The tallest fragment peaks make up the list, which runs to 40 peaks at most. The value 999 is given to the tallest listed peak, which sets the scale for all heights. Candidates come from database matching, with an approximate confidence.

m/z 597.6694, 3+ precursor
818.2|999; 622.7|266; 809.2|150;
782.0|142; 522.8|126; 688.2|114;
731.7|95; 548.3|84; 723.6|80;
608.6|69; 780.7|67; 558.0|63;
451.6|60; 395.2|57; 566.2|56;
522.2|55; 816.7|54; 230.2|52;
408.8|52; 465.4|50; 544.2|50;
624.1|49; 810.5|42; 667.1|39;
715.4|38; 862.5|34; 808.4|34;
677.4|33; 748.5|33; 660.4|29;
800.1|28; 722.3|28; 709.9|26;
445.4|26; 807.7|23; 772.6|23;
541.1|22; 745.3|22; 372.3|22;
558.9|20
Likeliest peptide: (+229.16)-TQK(+229.16)LNAEMANGR
Conf.: very strong
PTMs: a TMT 6/10/11-plex tag on the N-terminus and a TMT 6/10/11-plex tag on K3 | Theoretical neutral mass: 1789.9874 Da | Error: -0.6 ppm | Matched intensity: 32% | Backbone bonds with an ion: 9 of 11 | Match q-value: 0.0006 | Order not shown by the fragments: T1-Q2, N10-G11
Fragment ions:
y5: 548.3
y6: 677.4
y7: 748.5
y8: 862.5
y10(2+): 667.1
b3: 816.7
b5(2+): 522.8
b6(2+): 558.0
b7(2+): 622.7
b8(2+): 688.2
b9(2+): 723.6
b11(2+): 809.2

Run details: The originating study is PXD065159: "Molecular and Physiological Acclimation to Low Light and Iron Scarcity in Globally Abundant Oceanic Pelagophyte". Sample species: Pelagomonas calceolata. Experimental condition: strain: CCMP1756; material: cells; medium: Aquil synthetic seawater; mixed conditions: iron replete, deplete and resupply at high and low light, day and night, plus pooled reference; fraction: 4. Proteolysis: trypsin. Spectra were acquired by CID fragmentation; the instrument was LTQ Orbitrap Velos. Fragment masses are of low resolution, good to about 0.5 m/z.